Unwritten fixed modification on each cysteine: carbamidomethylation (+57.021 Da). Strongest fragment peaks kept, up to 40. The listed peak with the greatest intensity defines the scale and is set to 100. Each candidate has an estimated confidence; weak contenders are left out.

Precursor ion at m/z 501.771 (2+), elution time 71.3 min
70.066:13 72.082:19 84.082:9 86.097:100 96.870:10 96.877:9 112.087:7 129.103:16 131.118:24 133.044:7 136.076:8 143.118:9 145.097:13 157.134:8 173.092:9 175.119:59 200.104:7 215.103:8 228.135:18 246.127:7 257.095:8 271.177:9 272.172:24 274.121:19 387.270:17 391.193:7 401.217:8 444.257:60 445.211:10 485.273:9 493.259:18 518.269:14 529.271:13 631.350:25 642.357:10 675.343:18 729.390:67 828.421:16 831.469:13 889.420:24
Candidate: DRNLLTDR (90%)
Molecular formula: C40H71N15O15
Backbone bonds with an ion: 3 of 7
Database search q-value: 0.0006
Labelled peaks:
70.066:13 [unknown] 72.082:19 [unknown] 84.082:9 [unknown] 86.097:100 [immonium L/I] 96.870:10 [unknown] 96.877:9 [unknown] 112.087:7 [immonium R-NH3] 129.103:16 [unknown] 131.118:24 [unknown] 133.044:7 [unknown] 136.076:8 [unknown] 143.118:9 [unknown] 145.097:13 [unknown] 157.134:8 [unknown] 173.092:9 [unknown] 175.119:59 [y1] 200.104:7 [unknown] 215.103:8 [unknown] 228.135:18 [unknown] 246.127:7 [unknown] 257.095:8 [unknown] 271.177:9 [unknown] 272.172:24 [unknown] 274.121:19 [unknown] 387.270:17 [unknown] 391.193:7 [y3] 401.217:8 [unknown] 444.257:60 [y7²⁺] 445.211:10 [unknown] 485.273:9 [unknown] 493.259:18 [precursor-NH3²⁺] 518.269:14 [unknown] 529.271:13 [unknown] 631.350:25 [unknown] 642.357:10 [unknown] 675.343:18 [unknown] 729.390:67 [unknown] 828.421:16 [b7] 831.469:13 [unknown] 889.420:24 [unknown]

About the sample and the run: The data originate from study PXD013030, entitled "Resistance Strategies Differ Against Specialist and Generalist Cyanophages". Conditions of this sample: organism: Synechococcus; treatment: cyanophage infection. Proteins were subjected to digestion with trypsin. Peptides were fragmented with HCD and the spectra were recorded on Q Exactive.